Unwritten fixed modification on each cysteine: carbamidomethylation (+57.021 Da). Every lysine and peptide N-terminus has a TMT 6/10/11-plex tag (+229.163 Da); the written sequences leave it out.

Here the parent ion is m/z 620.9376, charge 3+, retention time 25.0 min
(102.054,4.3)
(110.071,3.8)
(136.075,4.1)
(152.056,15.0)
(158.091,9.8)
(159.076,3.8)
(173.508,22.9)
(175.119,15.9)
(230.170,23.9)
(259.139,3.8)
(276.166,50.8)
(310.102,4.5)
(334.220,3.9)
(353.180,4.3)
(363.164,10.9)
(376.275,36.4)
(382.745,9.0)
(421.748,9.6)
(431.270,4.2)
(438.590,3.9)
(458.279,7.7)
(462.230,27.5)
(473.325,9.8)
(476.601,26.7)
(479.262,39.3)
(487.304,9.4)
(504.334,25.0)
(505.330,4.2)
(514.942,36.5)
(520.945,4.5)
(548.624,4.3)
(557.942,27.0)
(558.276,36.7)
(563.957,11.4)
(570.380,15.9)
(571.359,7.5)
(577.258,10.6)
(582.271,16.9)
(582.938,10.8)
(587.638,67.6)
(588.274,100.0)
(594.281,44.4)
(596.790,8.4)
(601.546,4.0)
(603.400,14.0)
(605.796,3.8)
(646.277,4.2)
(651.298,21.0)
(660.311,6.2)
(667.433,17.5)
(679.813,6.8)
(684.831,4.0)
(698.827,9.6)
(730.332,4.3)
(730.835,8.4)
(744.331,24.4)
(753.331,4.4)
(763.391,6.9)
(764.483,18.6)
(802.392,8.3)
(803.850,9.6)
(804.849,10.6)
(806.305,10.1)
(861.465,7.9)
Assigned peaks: y1+ (175.119) | y2+ (276.166) | y4+ (462.230) | y5+ (577.258) | b2+ (458.279) | b3+ (571.359) | b5++ (421.748) | b6++ (479.262) | y1-NH3+ (158.091) | y2-NH3+ (259.139) | y6-H3PO4+ (646.277) | y7-H3PO4+ (806.305) | b9-H3PO4++ (651.298) | b10-H3PO4++ (679.813) | b11-H3PO4++ (744.331) | prec-H3PO4+++ (588.274) | imm E (102.054) | intact tag (230.170)
Possible peptides:
1) EVLRDDCS[Phospho]DGETR (99%)
Chemical formula: C67[13C]4H119N21[15N]O32PS
Calculated mass: 1859.7924 Da
Bonds covered: 8 of 12
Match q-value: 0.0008
Species: Homo sapiens

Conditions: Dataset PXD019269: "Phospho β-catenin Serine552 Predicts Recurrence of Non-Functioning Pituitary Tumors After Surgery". Origin (species): Homo sapiens. Sample details: material: pituitary tumour tissue; clinical group: non-functioning pituitary tumour; extract: TiO2 phosphopeptide enrichment; tmt channels: non-invasive/non-recurrent (126), invasive (127, 129), recurrent (130); fraction: bRPLC fraction 2. For digestion, trypsin was used. Instrument = LTQ Orbitrap; fragmentation = HCD.